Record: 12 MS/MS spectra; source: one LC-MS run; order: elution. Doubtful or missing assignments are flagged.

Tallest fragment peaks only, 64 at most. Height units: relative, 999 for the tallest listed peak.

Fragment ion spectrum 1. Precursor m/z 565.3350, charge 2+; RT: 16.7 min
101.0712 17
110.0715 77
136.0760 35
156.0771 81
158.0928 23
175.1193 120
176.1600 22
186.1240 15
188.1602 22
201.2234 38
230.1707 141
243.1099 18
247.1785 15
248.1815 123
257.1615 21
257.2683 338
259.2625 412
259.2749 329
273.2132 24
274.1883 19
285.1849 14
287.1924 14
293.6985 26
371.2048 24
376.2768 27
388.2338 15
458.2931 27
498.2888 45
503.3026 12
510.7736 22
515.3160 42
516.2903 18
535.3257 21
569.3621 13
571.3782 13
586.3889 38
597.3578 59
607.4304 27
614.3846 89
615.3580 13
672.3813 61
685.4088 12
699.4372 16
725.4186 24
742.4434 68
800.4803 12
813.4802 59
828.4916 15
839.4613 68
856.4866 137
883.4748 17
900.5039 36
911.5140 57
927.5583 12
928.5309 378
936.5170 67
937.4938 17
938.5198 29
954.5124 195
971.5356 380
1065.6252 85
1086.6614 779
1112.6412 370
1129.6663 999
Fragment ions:
- 175.1193: y1 +R
- 274.1883: y2 +V
- 388.2338: y3 +N
- 516.2903: y4 +Q
- 614.3846: b3 +[TMT6plex]-N[Deamidated]LR
- 742.4434: b4 +Q
- 856.4866: b5 +N
- 158.0928: y1-NH3
- 257.1615: y2-NH3
- 371.2048: y3-NH3
- 597.3578: b3-NH3
- 725.4186: b4-NH3
- 839.4613: b5-NH3
- 938.5198: b6-NH3
- 586.3889: a3
- 828.4916: a5
- 1129.6663: parent
- 101.0712: immonium Q
- 230.1707: whole tag
What it could be:
1) [TMT6plex]-N[Deamidated]LRQNVR | 0.25

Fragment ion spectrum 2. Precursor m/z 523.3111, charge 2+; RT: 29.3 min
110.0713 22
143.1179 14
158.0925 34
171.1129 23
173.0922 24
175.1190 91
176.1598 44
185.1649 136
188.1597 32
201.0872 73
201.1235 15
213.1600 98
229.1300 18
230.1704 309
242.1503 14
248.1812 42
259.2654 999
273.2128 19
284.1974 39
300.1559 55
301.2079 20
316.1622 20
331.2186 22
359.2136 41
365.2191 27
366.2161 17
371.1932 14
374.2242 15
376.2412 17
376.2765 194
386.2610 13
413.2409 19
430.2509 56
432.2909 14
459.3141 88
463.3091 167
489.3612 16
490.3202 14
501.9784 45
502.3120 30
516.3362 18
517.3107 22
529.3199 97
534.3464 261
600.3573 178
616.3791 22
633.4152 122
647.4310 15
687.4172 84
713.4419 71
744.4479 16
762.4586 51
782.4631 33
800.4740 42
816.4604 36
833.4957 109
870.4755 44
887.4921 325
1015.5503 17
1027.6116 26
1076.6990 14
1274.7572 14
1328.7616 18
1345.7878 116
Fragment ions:
- 175.1190: y1 +R
- 517.3107: y5
- 616.3791: y6 +V
- 687.4172: y7 +A
- 359.2136: b1 +[TMT6plex]-E
- 430.2509: b2 +A
- 529.3199: b3 +V
- 600.3573: b4 +A
- 713.4419: b5 +L
- 800.4740: b6 +S
- 158.0925: y1-NH3
- 229.1300: y2-NH3
- 316.1622: y3-NH3
- 782.4631: b6-H2O
- 331.2186: a1
- 230.1704: whole tag
What it could be:
1) [TMT6plex]-EAVALSAR | 0.99
Mods: a TMT 6/10/11-plex tag on the N-terminus
Share of listed intensity explained: 24%
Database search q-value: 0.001
Protein: Large ribosomal subunit protein uL4 (rplD, P42921)

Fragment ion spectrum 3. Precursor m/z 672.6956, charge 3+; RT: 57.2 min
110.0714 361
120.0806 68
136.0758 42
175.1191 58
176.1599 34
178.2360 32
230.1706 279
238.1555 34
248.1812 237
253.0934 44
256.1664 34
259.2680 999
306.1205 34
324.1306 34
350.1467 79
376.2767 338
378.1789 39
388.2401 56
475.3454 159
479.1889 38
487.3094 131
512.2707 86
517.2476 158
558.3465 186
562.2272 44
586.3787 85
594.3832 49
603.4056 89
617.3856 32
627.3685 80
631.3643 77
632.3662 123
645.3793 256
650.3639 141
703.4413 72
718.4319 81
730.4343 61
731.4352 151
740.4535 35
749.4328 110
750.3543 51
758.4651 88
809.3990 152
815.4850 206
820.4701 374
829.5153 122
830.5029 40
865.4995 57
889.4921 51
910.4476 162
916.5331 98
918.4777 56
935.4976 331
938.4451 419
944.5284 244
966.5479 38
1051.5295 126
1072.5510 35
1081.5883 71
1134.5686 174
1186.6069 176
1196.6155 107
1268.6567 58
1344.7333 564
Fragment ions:
- 175.1191: y1 +R
- 650.3639: y6
- 749.4328: y7 +V
- 820.4701: y8 +A
- 935.4976: y9 +N[Deamidated]
- 1072.5510: y10 +H
- 388.2401: b2 +[TMT6plex]-GT
- 487.3094: b3 +V
- 558.3465: b4 +A
- 645.3793: b5 +S
- 758.4651: b6 +L
- 815.4850: b7 +G
- 944.5284: b8 +E
- 1081.5883: b9 +H
- 1196.6155: b10 +N[Deamidated]
- 378.1789: y3-NH3
- 918.4777: y9-NH3
- 627.3685: b5-H2O
- 740.4535: b6-H2O
- 617.3856: a5
- 916.5331: a8
- 256.1664: internal VGV
- 306.1205: internal GEH-H2O
- 324.1306: internal GEH
- 110.0714: immonium H
- 136.0758: immonium Y
- 230.1706: whole tag
What it could be:
1) [TMT6plex]-GTVASLGEHN[Deamidated]AVGVVYGR | 0.99
Mods: a TMT 6/10/11-plex tag on the N-terminus and deamidation on N10
Share of listed intensity explained: 40%
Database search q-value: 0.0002
Protein: NADH dehydrogenase-like protein YumB (yumB, O05267)

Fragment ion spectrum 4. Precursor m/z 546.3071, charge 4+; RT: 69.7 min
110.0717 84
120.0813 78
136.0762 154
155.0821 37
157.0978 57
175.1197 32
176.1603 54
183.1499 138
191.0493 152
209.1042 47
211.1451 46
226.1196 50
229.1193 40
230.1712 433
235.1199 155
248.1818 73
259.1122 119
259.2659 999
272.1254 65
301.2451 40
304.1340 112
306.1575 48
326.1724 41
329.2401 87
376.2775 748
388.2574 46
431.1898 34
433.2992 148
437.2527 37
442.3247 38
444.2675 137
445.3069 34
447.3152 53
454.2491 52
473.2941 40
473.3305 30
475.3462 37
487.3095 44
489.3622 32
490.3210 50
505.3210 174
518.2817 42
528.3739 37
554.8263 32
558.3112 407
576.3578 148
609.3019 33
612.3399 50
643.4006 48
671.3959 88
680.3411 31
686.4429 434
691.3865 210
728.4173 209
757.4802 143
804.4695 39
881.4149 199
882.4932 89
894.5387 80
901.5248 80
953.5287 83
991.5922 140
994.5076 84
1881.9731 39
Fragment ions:
- 376.2775: y1 +K[TMT6plex]
- 505.3210: y2 +E
- 576.3578: y3 +A
- 691.3865: y4 +N[Deamidated]
- 804.4695: y5 +I
- 901.5248: y6 +P
- 329.2401: b1 +[TMT6plex]-V
- 444.2675: b2 +N[Deamidated]
- 558.3112: b3 +N
- 671.3959: b4 +I
- 728.4173: b5 +G
- 882.4932: b7 +PG
- 953.5287: b8 +A
- 487.3095: y2-H2O
- 301.2451: a1
- 643.4006: a4
- 226.1196: internal PGA
- 326.1724: internal PIN[Deamidated]
- 230.1712: whole tag
What it could be:
1) [TMT6plex]-VN[Deamidated]NIGPGAINTPIN[Deamidated]AEK[TMT6plex] | 0.98
Mods: a TMT 6/10/11-plex tag on the N-terminus, deamidation on N2, deamidation on N14 and a TMT 6/10/11-plex tag on K17
Share of listed intensity explained: 41%
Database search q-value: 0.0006
Protein: Glucose 1-dehydrogenase (gdh, P12310)

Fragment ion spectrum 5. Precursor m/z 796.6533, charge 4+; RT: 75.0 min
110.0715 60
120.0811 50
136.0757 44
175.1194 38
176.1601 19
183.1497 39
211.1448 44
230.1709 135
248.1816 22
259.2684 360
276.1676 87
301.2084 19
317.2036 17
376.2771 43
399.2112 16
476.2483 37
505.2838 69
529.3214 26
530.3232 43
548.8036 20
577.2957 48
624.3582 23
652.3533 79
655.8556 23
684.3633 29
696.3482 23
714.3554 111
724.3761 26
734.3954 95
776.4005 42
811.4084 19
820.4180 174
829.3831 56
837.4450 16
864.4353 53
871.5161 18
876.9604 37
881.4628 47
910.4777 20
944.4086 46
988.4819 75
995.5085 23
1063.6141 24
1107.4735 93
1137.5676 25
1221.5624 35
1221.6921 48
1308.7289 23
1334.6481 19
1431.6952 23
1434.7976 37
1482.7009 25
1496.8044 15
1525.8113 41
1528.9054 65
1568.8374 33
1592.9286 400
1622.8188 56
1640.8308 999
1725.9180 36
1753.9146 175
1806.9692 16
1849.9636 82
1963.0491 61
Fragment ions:
- 175.1194: y1 +R
- 276.1676: y2 +T
- 476.2483: y4 +AE
- 577.2957: y5 +T
- 714.3554: y6 +H
- 829.3831: y7 +D
- 944.4086: y8 +D
- 1107.4735: y9 +Y
- 317.2036: b1 +[TMT6plex]-S
- 505.2838: b3 +TS
- 652.3533: b4 +F
- 864.4353: b6 +PD
- 1221.6921: b7 +K[TMT6plex]
- 1308.7289: b8 +S
- 820.4180: b11++ +SED
- 876.9604: b12++ +I
- 1849.9636: b13 +P
- 1963.0491: b14 +L
- 696.3482: y6-H2O
- 811.4084: b11-H2O++
- 624.3582: a4
- 110.0715: immonium H
- 120.0811: immonium F
- 136.0757: immonium Y
- 230.1709: whole tag
What it could be:
1) [TMT6plex]-STSFPDK[TMT6plex]SSEDIPLIYDDHTAETR isolated at M+1 | 0.99
Mods: a TMT 6/10/11-plex tag on the N-terminus and a TMT 6/10/11-plex tag on K7
Share of listed intensity explained: 33%
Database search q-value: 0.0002
Protein: UPF0354 protein YtpQ (ytpQ, O34496)

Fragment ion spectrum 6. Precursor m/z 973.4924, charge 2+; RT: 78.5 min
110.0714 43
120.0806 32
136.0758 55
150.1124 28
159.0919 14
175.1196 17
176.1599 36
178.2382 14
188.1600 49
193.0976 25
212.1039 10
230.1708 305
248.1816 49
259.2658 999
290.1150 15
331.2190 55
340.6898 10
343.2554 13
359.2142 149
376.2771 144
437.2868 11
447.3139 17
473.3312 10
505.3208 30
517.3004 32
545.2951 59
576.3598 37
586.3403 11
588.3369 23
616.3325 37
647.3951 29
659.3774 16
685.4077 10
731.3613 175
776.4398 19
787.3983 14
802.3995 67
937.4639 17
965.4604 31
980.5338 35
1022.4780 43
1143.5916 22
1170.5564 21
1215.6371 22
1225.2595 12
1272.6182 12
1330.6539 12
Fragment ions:
- 376.2771: y1 +K[TMT6plex]
- 505.3208: y2 +E
- 576.3598: y3 +A
- 647.3951: y4 +A
- 776.4398: y5 +E
- 980.5338: y7 +GF
- 1143.5916: y8 +Y
- 359.2142: b1 +[TMT6plex]-E
- 545.2951: b2 +W
- 616.3325: b3 +A
- 731.3613: b4 +D
- 802.3995: b5 +A
- 965.4604: b6 +Y
- 1022.4780: b7 +G
- 331.2190: a1
- 517.3004: a2
- 588.3369: a3
- 937.4639: a6
- 120.0806: immonium F
- 136.0758: immonium Y
- 159.0919: immonium W
- 230.1708: whole tag
What it could be:
1) [TMT6plex]-EWADAYGFEAAEK[TMT6plex] isolated at M+1 | 0.99
Mods: a TMT 6/10/11-plex tag on the N-terminus and a TMT 6/10/11-plex tag on K13
Share of listed intensity explained: 49%
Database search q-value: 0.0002
Protein: Probable ribosomal RNA small subunit methyltransferase B (rsmB, P94464)

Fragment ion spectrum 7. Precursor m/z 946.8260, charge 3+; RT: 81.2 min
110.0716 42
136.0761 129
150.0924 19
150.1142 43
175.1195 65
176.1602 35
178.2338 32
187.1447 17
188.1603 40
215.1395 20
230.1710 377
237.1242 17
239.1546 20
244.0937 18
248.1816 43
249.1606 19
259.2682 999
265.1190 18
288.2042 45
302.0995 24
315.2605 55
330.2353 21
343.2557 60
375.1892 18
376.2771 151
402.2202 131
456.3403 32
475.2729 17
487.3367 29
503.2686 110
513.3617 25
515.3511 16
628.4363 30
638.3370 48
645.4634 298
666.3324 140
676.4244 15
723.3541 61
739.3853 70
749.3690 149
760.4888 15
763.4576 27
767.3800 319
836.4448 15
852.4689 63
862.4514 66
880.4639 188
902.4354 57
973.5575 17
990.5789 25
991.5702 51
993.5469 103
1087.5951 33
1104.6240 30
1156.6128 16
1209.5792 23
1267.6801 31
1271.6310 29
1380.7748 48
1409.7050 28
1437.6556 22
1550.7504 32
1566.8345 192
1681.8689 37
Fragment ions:
- 376.2771: y1 +K[TMT6plex]
- 645.4634: y3 +LR
- 760.4888: y4 +D
- 990.5789: y6 +TE
- 1104.6240: y7 +N
- 1267.6801: y8 +Y
- 1380.7748: y9 +L
- 1566.8345: y11 +GE
- 1681.8689: y12 +N[Deamidated]
- 402.2202: b2 +[TMT6plex]-GD
- 503.2686: b3 +T
- 666.3324: b4 +Y
- 767.3800: b5 +T
- 880.4639: b6 +I
- 993.5469: b7 +I
- 1156.6128: b8 +Y
- 1271.6310: b9 +N[Deamidated]
- 515.3511: y2-NH3
- 628.4363: y3-NH3
- 973.5575: y6-NH3
- 1087.5951: y7-NH3
- 749.3690: b5-H2O
- 862.4514: b6-H2O
- 475.2729: a3
- 638.3370: a4
- 739.3853: a5
- 852.4689: a6
- 187.1447: internal TI-CO
- 215.1395: internal TI
- 237.1242: internal TY-CO
- 265.1190: internal TY
- 302.0995: internal N[Deamidated]GE
- 136.0761: immonium Y
- 230.1710: whole tag
What it could be:
1) [TMT6plex]-GDTYTIIYN[Deamidated]GELYNTEDLRK[TMT6plex] isolated at M+1 | 0.90
Mods: a TMT 6/10/11-plex tag on the N-terminus, deamidation on N9 and a TMT 6/10/11-plex tag on K20
Share of listed intensity explained: 60%
Protein: Asparagine synthetase [glutamine-hydrolyzing] 3 (asnO, O05272)

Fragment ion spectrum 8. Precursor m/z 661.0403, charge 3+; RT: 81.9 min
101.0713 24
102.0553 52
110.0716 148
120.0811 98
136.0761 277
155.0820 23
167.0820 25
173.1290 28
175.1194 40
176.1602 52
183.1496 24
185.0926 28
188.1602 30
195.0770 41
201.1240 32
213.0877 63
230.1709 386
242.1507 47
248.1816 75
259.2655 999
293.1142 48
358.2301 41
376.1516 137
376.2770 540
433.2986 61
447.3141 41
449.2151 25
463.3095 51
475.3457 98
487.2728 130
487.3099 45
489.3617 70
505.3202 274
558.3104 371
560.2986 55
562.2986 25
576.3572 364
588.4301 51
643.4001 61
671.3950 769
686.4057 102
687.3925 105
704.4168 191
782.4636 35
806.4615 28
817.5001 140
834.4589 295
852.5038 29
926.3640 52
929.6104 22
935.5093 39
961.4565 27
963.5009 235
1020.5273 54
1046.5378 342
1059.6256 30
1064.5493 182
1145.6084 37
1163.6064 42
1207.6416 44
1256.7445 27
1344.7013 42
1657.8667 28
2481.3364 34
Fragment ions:
- 376.2770: y1 +K[TMT6plex]
- 505.3202: y2 +E
- 576.3572: y3 +A
- 704.4168: y4 +Q
- 817.5001: y5 +L
- 358.2301: b1 +[TMT6plex]-Q
- 487.2728: b2 +E
- 558.3104: b3 +A
- 671.3950: b4 +I
- 834.4589: b5 +Y
- 963.5009: b6 +E
- 1064.5493: b7 +T
- 487.3099: y2-H2O
- 686.4057: y4-H2O
- 687.3925: y4-NH3
- 1046.5378: b7-H2O
- 1145.6084: b8-H2O
- 643.4001: a4
- 806.4615: a5
- 935.5093: a6
- 173.1290: internal TV-CO
- 201.1240: internal TV
- 242.1507: internal LQ
- 293.1142: internal YE
- 101.0713: immonium Q
- 102.0553: immonium E
- 136.0761: immonium Y
- 230.1709: whole tag
What it could be:
1) [TMT6plex]-QEAIYETVLQAEK[TMT6plex] isolated at M+1 | 0.99
Mods: a TMT 6/10/11-plex tag on the N-terminus and a TMT 6/10/11-plex tag on K13
Share of listed intensity explained: 66%
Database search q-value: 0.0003
Protein: Putative dipeptidase YkvY (ykvY, O31689)

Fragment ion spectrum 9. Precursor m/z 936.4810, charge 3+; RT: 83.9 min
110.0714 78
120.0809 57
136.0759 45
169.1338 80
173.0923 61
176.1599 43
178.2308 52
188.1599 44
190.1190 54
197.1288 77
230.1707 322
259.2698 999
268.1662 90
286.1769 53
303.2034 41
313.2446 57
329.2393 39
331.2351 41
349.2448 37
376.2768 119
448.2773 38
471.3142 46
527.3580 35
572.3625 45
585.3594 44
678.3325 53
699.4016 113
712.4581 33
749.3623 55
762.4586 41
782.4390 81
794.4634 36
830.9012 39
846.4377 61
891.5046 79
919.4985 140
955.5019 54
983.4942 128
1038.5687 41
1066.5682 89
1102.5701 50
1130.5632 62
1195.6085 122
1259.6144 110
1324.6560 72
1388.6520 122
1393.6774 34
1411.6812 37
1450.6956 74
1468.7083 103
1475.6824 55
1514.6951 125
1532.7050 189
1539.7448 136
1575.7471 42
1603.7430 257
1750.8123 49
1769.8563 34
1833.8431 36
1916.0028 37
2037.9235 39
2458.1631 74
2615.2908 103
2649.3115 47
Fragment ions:
- 471.3142: b3 +[TMT6plex]-GAL
- 572.3625: b4 +T
- 2615.2908: b19-NH3
- 120.0809: immonium F
- 136.0759: immonium Y
- 230.1707: whole tag
What it could be:
1) [TMT6plex]-GALTVYFSDEK[TMT6plex]VENYEQAER isolated at M+1 | 0.35
2) [TMT6plex]-VTM[Oxidation]PYNRESGYFQDRAAAEK[TMT6plex] | 0.15

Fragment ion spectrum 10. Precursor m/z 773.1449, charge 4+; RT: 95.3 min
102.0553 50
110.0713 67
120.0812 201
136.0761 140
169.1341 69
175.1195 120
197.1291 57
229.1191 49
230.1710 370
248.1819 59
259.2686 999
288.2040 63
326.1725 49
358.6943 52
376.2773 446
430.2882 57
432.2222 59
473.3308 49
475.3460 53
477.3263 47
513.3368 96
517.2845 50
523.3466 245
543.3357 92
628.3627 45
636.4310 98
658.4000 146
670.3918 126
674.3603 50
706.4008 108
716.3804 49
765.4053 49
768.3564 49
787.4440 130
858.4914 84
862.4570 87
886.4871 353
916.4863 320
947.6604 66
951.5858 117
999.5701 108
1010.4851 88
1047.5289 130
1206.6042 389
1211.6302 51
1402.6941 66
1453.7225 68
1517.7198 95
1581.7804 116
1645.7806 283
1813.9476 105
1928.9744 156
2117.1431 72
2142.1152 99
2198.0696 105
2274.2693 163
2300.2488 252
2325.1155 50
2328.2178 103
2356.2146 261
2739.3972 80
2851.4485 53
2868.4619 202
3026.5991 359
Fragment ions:
- 376.2773: y1 +K[TMT6plex]
- 523.3466: y2 +F
- 636.4310: y3 +I
- 1813.9476: y13
- 1928.9744: y14 +D
- 430.2882: b2 +[TMT6plex]-SL
- 658.4000: b4 +ID
- 787.4440: b5 +E
- 916.4863: b6 +E
- 1047.5289: b7 +M
- 2325.1155: b18
- 102.0553: immonium E
- 120.0812: immonium F
- 136.0761: immonium Y
- 230.1710: whole tag
What it could be:
1) [TMT6plex]-SLIDEEMIDGYGRPFQDEQIFK[TMT6plex] isolated at M+1 | 0.70
2) [TMT6plex]-SLIDEEMIDGYGRPFQ[Deamidated]DEQIFK[TMT6plex] | 0.10
3) [TMT6plex]-SLIDEEMIDGYGRPFQDEQ[Deamidated]IFK[TMT6plex] | 0.10
Protein: Uncharacterized hydrolase YugF (yugF, O05235)

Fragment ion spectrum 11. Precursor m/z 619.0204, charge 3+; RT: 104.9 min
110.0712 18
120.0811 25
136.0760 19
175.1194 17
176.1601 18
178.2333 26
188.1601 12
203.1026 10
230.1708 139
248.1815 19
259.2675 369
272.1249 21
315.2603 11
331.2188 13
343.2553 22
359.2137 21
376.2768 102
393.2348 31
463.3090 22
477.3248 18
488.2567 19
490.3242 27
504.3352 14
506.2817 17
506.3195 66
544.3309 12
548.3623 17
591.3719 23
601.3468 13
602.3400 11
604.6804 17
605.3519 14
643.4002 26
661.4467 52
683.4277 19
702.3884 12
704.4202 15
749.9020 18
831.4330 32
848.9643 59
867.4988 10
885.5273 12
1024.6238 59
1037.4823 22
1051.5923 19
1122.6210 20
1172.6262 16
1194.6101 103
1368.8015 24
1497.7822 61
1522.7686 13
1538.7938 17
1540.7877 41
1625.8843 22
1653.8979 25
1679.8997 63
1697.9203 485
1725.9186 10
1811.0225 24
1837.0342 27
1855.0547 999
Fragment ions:
- 376.2768: y1 +K[TMT6plex]
- 477.3248: y2 +T
- 548.3623: y3 +A
- 661.4467: y4 +L
- 1024.6238: y7 +LLD[Cation:Na]
- 359.2137: b1 +[TMT6plex]-E
- 488.2567: b2 +E
- 601.3468: b3 +L
- 702.3884: b4 +T
- 831.4330: b5 +E
- 1194.6101: b8 +LLD[Cation:Na]
- 331.2188: a1
- 1855.0547: parent
- 230.1708: whole tag
What it could be:
1) [TMT6plex]-EELTELLDLATK[TMT6plex] and a sodium ion in place of a proton (+21.982 Da), position not fixed by the fragments | 0.40

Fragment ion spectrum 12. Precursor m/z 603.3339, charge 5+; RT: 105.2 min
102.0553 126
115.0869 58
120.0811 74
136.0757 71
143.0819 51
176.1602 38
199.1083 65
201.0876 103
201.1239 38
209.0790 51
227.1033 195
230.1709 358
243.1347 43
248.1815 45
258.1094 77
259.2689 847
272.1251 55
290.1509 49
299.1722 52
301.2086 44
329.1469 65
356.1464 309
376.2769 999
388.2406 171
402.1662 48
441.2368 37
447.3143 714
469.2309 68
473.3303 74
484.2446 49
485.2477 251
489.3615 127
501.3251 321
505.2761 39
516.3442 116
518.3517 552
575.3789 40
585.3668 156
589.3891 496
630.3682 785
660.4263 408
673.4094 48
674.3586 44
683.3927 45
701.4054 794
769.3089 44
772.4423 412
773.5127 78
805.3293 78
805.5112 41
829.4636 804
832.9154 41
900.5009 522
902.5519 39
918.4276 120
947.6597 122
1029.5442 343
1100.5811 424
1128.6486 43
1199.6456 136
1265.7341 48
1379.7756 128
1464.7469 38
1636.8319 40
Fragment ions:
- 376.2769: y1 +K[TMT6plex]
- 447.3143: y2 +A
- 518.3517: y3 +A
- 589.3891: y4 +A
- 660.4263: y5 +A
- 773.5127: y6 +I
- 902.5519: y7 +E
- 1128.6486: y9 +PE
- 301.2086: b1 +[TMT6plex]-A
- 388.2406: b2 +S
- 501.3251: b3 +L
- 630.3682: b4 +E
- 701.4054: b5 +A
- 772.4423: b6 +A
- 829.4636: b7 +G
- 900.5009: b8 +A
- 1029.5442: b9 +E
- 1100.5811: b10 +A
- 1199.6456: b11 +V
- 683.3927: b5-H2O
- 473.3303: a3
- 673.4094: a5
- 115.0869: internal AA-CO
- 143.0819: internal AA
- 199.1083: internal PE-CO
- 201.0876: internal EA
- 201.1239: internal SL
- 227.1033: internal PE
- 243.1347: internal LE
- 258.1094: internal GAE
- 272.1251: internal EAA
- 299.1722: internal LAN
- 329.1469: internal EAAG
- 356.1464: internal PEE
- 469.2309: internal PEEI
- 102.0553: immonium E
- 230.1709: whole tag
What it could be:
1) [TMT6plex]-ASLEAAGAEAVLANLEGSPEEIAAAAK[TMT6plex] isolated at M+1 | 0.95
Mods: a TMT 6/10/11-plex tag on the N-terminus and a TMT 6/10/11-plex tag on K27
Share of listed intensity explained: 78%
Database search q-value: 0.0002
Protein: Uncharacterized sugar epimerase YhfK (yhfK, O07609)

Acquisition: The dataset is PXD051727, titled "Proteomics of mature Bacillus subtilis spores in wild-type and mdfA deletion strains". Material from Bacillus subtilis PY79 was analysed. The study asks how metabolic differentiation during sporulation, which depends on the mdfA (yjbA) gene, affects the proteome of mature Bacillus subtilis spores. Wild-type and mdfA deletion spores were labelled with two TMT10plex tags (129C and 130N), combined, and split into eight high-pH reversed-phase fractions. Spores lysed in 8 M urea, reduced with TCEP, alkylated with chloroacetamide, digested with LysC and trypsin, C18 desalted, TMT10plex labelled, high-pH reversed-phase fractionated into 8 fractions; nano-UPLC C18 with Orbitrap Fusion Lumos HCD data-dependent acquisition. Sample details: strain: PY79; material: mature spores; extract: high pH reversed-phase peptide fraction; fraction: 3. The protein sample was treated with trypsin for digestion.